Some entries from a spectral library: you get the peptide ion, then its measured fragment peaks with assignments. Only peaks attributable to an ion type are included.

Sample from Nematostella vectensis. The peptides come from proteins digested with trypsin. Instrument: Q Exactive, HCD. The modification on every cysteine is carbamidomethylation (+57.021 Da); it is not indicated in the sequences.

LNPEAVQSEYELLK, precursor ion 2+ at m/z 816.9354
picco 703.37: 100.0 [y_12^2+]
picco 298.14: 58.2 [int. PEA]
picco 129.10: 52.2 [y_1-18]
picco 136.08: 47.2 [imm(Y)]
picco 1179.63: 45.4 [y_10]
picco 1009.52: 40.9 [y_8]
picco 1405.73: 40.7 [y_12]
picco 228.14: 40.2 [b_2]
picco 147.11: 33.9 [y_1]
picco 397.21: 31.3 [int. PEAV]
picco 1108.60: 27.9 [y_9]
picco 881.48: 26.0 [y_7]
picco 260.20: 20.7 [y_2]
picco 200.14: 16.9 [a_2]
picco 992.50: 16.9 [y_8-17]
picco 508.24: 16.8 [b_5-17]
picco 211.11: 15.9 [b_2-17]
picco 525.27: 15.2 [b_5]
picco 1308.68: 8.8 [y_11]
picco 373.28: 8.7 [y_3]
picco 130.09: 7.8 [y_1-17]
picco 665.39: 7.7 [y_5]
picco 315.17: 7.6 [int. VQS]
P(correct): 99%

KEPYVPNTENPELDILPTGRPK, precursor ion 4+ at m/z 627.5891
picco 655.39: 100.0 [y_6]
picco 617.33: 50.7 [b_5]
picco 328.20: 28.5 [y_6^2+]
picco 455.21: 17.5 [int. PELD]
picco 668.39: 16.8 [y_12^2+]
picco 360.19: 16.2 [int. PYV]
picco 768.47: 14.5 [y_7]
picco 518.26: 13.5 [b_4]
picco 725.41: 13.1 [y_13^2+]
picco 258.15: 12.4 [b_2]
picco 240.13: 11.9 [b_2-18]
picco 342.20: 9.9 [int. LDI]
picco 556.24: 9.3 [int. PNTEN]
picco 756.37: 9.0 [b_13^2+]
picco 558.34: 8.3 [y_5]
picco 295.14: 8.1 [int. PNT-18]
picco 996.59: 7.1 [y_9]
picco 313.15: 6.3 [int. PNT]
picco 340.19: 6.3 [int. PEL]
picco 600.31: 5.8 [b_5-17]
picco 828.43: 5.8 [b_7]
picco 881.55: 5.7 [y_8]
P(correct): 99%